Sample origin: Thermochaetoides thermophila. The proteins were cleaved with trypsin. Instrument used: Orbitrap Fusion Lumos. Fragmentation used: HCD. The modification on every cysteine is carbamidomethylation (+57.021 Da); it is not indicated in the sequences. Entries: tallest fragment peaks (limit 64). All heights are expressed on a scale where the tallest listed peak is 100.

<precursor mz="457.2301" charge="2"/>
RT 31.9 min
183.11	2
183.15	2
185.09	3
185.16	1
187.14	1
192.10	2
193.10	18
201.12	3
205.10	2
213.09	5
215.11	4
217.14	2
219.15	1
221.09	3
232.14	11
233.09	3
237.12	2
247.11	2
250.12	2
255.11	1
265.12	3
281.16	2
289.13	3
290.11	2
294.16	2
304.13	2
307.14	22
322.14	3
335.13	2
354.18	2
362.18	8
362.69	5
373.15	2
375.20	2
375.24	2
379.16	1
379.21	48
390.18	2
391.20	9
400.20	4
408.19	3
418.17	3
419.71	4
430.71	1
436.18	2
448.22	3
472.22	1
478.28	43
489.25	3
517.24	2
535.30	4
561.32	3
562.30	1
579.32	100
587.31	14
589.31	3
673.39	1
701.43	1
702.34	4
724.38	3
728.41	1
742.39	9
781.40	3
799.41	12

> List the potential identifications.
GGGYTVFGR
P(correct): 0.99
Could also be: n/a

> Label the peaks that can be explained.
579.32: y5
379.21: y3
478.28: y4
307.14: a4
193.10: int. GY-CO
799.41: y7
232.14: y2
742.39: y6
391.20: y7-H2O^2
362.18: y3-NH3
362.69: y6-H2O^2
419.71: y8-H2O^2
215.11: y2-NH3
561.32: y5-H2O
448.22: p-H2O^2
418.17: b5-H2O
408.19: a5
265.12: int. YT
201.12: int. TV
724.38: y6-H2O
221.09: int. GY
781.40: y7-H2O
322.14: int. GYT
436.18: b5
304.13: int. GYT-H2O
517.24: b6-H2O
237.12: int. YT-CO
183.11: int. TV-H2O
281.16: y5-H2O^2
205.10: int. FG
335.13: b4
247.11: int. YT-H2O
562.30: y5-NH3
379.16: int. GGYT